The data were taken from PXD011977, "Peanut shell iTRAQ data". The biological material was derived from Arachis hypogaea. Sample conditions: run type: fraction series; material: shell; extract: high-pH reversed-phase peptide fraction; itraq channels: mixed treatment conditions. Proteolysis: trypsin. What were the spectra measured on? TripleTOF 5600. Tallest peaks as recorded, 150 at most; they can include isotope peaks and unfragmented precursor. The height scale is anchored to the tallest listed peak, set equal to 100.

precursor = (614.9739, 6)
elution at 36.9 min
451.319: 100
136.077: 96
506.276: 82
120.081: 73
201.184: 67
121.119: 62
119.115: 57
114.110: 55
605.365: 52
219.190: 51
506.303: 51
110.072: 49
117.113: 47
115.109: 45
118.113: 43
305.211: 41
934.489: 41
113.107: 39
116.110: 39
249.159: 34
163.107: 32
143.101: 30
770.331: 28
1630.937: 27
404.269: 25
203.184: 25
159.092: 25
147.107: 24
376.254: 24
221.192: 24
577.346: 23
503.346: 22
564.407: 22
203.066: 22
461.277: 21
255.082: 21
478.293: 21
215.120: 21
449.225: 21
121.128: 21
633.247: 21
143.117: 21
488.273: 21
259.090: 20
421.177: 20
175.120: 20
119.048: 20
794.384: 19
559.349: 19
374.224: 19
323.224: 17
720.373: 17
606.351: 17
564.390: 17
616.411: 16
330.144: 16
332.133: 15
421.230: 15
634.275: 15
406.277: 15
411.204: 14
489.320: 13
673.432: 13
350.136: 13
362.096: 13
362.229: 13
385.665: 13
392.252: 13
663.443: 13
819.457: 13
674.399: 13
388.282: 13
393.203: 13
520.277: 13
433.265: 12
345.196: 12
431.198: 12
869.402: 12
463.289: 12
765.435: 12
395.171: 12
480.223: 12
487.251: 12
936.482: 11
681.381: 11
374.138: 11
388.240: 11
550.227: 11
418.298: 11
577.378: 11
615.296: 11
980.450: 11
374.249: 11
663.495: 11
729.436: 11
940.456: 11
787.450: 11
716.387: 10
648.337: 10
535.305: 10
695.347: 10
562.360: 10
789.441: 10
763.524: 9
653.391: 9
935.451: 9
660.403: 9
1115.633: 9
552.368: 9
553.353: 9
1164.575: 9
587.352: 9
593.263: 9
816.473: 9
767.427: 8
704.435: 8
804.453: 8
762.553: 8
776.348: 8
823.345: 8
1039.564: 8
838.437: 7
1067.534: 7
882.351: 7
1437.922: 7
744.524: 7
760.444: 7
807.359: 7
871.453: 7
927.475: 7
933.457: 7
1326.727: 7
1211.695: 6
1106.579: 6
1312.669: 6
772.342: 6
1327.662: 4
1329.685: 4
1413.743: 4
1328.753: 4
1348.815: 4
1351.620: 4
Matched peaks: 451.319 -> y1; 564.407 -> y2; 663.495 -> y3; 762.553 -> y4; 404.269 -> y8+++; 674.399 -> y9++; 767.427 -> y11++; 1630.937 -> y12; 392.252 -> b1; 506.276 -> b2; 605.365 -> b3; 704.435 -> b4; 819.457 -> b5; 934.489 -> b6; 1164.575 -> b8; 744.524 -> y4-H2O; 871.453 -> y13-H2O++; 488.273 -> b2-H2O; 587.352 -> b3-H2O; 478.293 -> a2; 577.346 -> a3; 449.225 -> internal PDHV; 110.072 -> immonium H; 136.077 -> immonium Y; 305.211 -> intact tag; 113.107 -> tag reporter; 114.110 -> tag reporter; 115.109 -> tag reporter; 116.110 -> tag reporter; 117.113 -> tag reporter; 118.113 -> tag reporter; 119.115 -> tag reporter; 121.119 -> tag reporter
Candidate sequences:
  (+304.21)-SNVVDDMVNSNGILYEPGEHPDHVVVIK(+304.21) (90%)
Modifications: an iTRAQ 8-plex tag on the N-terminus and an iTRAQ 8-plex tag on K28
Calculated mass: 3683.9079 Da
Error: -29.3 ppm
Bonds covered: 15 of 27
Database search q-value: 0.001